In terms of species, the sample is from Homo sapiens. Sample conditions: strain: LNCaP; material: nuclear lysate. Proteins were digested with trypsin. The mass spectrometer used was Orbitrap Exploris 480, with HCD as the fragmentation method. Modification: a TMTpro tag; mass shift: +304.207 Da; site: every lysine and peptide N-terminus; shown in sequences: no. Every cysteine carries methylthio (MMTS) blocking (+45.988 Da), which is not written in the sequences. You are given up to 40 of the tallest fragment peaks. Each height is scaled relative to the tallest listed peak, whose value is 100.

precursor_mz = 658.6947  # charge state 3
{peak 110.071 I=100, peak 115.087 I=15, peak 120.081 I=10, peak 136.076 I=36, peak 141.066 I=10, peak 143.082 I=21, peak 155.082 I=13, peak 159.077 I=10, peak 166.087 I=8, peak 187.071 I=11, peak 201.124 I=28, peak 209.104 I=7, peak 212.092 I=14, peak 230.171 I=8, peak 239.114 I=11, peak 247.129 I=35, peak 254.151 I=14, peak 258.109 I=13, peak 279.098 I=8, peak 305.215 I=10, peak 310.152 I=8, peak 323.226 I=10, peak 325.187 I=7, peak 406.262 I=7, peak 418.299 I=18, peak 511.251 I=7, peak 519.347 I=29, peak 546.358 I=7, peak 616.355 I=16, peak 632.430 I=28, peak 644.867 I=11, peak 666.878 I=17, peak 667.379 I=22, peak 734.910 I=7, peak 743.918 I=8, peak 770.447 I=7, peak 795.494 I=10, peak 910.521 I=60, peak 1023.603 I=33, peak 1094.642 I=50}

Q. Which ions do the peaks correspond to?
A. {"y2": 247.129, "b1": 418.299, "b2": 519.347, "b3": 632.430, "b4": 795.494, "b5": 910.521, "b6": 1023.603, "b7": 1094.642, "b8²⁺": 616.355, "b9²⁺": 666.878, "b11²⁺": 743.918, "b11-H2O²⁺": 734.910, "internal-AA-CO": 115.087, "internal-AA": 143.082, "internal-PG": 155.082, "internal-AD-CO": 159.077, "internal-AD": 187.071, "internal-AH": 209.104, "internal-HT": 239.114, "internal-PGV": 254.151, "internal-AAD": 258.109, "internal-YD": 279.098, "internal-AHT": 310.152, "internal-PGVA": 325.187, "internal-PGVAAD": 511.251, "Imm-H": 110.071, "Imm-Y": 136.076, "intact tag": 305.215, "b9²⁺+i": 667.379}

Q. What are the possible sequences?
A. LTLYDIAHTPGVAADL
Confidence in the match: confident, 99%

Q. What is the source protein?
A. Malate dehydrogenase, mitochondrial (MDH2, P40926), residues 53 to 68.